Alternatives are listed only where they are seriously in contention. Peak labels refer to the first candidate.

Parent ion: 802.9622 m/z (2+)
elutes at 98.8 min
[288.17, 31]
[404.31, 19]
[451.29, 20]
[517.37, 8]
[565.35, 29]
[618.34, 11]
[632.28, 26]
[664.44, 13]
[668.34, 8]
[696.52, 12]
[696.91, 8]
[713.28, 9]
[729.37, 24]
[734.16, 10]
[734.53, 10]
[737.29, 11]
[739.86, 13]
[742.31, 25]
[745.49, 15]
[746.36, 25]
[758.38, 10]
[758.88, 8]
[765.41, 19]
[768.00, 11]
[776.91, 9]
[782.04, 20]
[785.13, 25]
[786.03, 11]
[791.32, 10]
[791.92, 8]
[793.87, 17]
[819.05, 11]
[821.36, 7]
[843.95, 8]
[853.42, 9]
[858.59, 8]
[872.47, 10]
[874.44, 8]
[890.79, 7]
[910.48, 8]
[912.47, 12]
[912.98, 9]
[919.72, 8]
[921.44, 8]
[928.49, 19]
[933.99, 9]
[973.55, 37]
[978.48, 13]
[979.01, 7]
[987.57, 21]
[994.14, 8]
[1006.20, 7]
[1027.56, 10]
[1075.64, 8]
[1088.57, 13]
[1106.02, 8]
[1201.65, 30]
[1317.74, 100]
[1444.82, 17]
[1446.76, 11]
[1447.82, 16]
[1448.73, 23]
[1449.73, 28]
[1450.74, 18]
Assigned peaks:
y2	288.17
y6	618.34
y9	973.55
y10	1088.57
y11	1201.65
b1	404.31
b2	517.37
b3	632.28
b4	745.49
b5	858.59
b6	987.57
b10	1317.74
y7-H2O	729.37
p-H2O++	793.87
Interpretation: (tmtpro)-VIDLLESAGDLR, moderate or (tmtpro)-VLDLLESAGDLR, very weak
The I/L forms fit the peaks equally well.

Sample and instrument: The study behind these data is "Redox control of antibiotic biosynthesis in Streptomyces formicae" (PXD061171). Species sampled: Streptomyces formicae. Proteins were cut into peptides with trypsin. Instrument: Orbitrap Eclipse, CID. Fragment tolerance: 0.5 m/z.